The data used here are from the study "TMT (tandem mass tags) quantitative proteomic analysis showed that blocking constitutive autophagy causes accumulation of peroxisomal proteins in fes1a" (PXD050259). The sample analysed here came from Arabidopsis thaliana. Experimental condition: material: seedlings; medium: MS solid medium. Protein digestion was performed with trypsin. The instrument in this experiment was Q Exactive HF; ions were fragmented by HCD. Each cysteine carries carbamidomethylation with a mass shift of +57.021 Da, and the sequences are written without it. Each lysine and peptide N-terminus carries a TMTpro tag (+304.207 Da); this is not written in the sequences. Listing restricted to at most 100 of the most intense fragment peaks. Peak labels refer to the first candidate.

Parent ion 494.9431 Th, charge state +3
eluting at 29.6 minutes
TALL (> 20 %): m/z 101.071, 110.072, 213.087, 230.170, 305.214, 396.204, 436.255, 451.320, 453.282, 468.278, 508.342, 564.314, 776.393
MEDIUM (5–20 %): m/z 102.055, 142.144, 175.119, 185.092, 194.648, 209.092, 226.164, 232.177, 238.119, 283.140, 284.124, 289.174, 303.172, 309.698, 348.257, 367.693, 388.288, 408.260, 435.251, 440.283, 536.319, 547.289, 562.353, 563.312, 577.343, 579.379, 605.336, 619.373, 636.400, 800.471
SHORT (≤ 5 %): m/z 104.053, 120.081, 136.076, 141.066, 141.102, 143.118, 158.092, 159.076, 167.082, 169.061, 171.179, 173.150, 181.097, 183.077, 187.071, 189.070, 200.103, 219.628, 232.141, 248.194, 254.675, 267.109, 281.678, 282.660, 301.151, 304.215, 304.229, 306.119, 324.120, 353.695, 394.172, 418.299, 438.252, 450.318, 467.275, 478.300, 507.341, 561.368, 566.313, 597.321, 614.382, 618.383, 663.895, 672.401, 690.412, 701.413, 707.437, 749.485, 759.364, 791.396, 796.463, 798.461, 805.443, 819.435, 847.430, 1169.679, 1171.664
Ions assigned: 101.071 is imm Q, 104.053 is imm M, 226.164 is y1(2+), 254.675 is y2(2+), 284.124 is int(PDA), 305.214 is whole tag, 408.260 is a1, 436.255 is b1, 451.320 is y1, 508.342 is y2, 536.319 is a2, 547.289 is b2-NH3, 564.314 is b2, 619.373 is y3-NH3, 636.400 is y3, 690.412 is y4-NH3, 707.437 is y4, 759.364 is b4-NH3, 776.393 is b4, 805.443 is y5-NH3, 819.435 is a5, 847.430 is b5
Peptide: MQPDAQGK (confidence 90%)
Elemental formula: C51[13C]14H109N13[15N]4O19S
Monoisotopic mass: 1481.8157 Da
Explained intensity: 46%
Precursor neutral mass: 1481.807 Da
Order not fixed by the main ion series: P3-D4